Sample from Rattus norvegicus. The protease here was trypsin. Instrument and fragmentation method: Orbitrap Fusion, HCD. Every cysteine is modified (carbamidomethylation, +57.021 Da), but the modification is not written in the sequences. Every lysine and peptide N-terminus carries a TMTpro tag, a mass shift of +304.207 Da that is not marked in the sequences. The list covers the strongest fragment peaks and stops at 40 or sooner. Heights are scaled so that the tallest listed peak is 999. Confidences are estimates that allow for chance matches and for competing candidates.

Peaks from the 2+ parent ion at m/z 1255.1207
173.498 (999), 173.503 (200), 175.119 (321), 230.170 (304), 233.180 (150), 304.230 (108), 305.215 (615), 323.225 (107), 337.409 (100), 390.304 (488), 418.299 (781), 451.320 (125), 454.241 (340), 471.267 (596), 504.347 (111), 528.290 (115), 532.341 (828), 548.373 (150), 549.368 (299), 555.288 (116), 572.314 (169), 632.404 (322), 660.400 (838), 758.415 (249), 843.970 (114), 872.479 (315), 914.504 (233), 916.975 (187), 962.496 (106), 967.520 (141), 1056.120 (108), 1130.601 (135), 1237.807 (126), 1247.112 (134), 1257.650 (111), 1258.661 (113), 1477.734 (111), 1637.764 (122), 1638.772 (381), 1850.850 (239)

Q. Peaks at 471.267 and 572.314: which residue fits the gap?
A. Observed 101.047, residue mass 101.048, matched to threonine (T).

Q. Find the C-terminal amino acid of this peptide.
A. Arginine, written R.

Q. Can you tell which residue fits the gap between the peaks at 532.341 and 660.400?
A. The gap amounts to 128.059; the matching residue is glutamine (Q) at residue mass 128.059.

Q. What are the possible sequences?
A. LNQPDCGYGAGGTGVSVTPAQR
Reliability: high

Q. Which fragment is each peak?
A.
- y1, 175.12
- whole tag, 305.22
- a1, 390.30
- b1, 418.30
- y4-NH3, 454.24
- y4, 471.27
- a2, 504.35
- b2, 532.34
- y5-NH3, 555.29
- y5, 572.31
- a3, 632.40
- b3, 660.40
- y7, 758.42
- b5, 872.48
- y9, 914.50
- y14, 1257.65
- y14 iso1, 1258.66
- y16, 1477.73
- y17, 1637.76

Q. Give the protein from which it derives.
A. NLR family member X1 (Nlrx1, Q5FVQ8), residues 324 to 345.

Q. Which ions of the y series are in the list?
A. y1, y4, y5, y7, y9, y14, y16 and y17.

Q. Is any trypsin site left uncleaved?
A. No site was missed.

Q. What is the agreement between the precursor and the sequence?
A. Since the calculated m/z is 1255.1249, the error works out to -3.3 ppm.